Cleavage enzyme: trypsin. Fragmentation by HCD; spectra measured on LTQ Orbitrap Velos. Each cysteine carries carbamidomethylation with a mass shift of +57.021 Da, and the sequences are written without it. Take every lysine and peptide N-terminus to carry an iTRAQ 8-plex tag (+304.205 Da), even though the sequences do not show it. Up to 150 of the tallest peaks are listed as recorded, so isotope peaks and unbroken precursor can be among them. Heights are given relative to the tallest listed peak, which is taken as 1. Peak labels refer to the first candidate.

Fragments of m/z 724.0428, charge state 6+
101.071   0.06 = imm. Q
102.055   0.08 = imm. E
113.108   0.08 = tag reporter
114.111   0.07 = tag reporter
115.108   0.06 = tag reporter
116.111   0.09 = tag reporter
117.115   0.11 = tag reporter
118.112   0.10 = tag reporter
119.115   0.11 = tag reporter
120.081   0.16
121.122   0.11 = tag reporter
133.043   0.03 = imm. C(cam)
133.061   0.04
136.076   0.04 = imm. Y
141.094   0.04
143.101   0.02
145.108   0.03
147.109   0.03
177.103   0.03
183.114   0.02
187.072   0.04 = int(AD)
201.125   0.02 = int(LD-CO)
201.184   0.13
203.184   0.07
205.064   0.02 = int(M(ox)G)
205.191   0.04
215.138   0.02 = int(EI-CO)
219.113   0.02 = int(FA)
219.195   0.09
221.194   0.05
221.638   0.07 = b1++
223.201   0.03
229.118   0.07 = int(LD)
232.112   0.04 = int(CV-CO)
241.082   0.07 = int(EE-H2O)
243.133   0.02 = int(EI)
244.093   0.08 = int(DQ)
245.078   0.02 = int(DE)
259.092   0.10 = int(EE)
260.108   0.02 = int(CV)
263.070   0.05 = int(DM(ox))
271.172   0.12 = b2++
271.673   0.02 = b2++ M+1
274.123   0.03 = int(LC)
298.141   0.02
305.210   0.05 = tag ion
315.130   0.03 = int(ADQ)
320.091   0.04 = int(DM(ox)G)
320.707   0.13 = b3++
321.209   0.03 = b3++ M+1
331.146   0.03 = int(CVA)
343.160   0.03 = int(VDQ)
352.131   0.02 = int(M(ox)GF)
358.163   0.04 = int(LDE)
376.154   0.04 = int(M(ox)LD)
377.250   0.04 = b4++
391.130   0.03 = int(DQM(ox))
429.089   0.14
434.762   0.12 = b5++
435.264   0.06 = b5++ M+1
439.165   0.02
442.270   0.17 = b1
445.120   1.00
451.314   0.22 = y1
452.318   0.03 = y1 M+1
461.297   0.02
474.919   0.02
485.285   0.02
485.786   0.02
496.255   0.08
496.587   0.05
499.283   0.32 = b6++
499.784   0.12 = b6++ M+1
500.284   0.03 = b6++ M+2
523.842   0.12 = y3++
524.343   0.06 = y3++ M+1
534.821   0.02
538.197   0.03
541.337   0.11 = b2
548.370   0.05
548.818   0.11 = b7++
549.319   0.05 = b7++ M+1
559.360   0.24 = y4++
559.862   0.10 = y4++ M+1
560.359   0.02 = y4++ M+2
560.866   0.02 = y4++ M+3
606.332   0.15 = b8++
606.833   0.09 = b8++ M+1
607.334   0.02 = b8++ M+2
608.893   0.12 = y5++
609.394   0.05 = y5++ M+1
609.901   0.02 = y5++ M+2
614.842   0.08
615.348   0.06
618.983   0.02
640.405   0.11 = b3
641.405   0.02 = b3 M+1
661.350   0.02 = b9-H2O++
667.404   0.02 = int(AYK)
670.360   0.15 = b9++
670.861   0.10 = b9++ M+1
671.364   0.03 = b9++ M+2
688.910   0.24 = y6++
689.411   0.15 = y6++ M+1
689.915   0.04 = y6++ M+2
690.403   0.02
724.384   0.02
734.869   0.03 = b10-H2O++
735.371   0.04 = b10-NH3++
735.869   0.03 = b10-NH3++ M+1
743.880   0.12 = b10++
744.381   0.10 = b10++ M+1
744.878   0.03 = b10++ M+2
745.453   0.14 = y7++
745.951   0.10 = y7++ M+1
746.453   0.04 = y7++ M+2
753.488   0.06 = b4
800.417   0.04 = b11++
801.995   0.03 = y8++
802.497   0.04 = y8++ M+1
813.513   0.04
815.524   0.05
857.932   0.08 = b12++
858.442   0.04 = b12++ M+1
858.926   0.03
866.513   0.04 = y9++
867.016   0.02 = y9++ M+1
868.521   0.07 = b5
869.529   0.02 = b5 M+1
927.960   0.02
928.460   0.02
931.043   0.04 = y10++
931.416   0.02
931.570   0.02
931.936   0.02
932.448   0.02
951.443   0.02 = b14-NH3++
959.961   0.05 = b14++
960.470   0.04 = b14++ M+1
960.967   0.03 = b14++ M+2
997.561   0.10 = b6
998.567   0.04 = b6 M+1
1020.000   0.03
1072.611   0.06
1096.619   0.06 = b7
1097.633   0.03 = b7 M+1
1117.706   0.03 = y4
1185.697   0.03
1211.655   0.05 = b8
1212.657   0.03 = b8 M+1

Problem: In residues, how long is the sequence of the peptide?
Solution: The peptide is 29 residues long.

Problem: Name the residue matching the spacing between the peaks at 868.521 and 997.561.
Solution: Here the gap is 129.040, a match for glutamate (E) with its residue mass of 129.043.

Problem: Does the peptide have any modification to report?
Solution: The answer is yes: oxidation on M10 and oxidation on M13.

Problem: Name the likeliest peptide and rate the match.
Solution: HVVLDEVDQM(ox)LDM(ox)GFADQVEEILCVAYKK
Match confidence: 99%

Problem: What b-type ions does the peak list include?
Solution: b1, b2, b3, b4, b5, b6, b7, b8, b9, b10, b11, b12 and b14.

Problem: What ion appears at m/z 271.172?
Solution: mz=271.172; ion=b2++; description=the first 2 residues (HV), charge 2+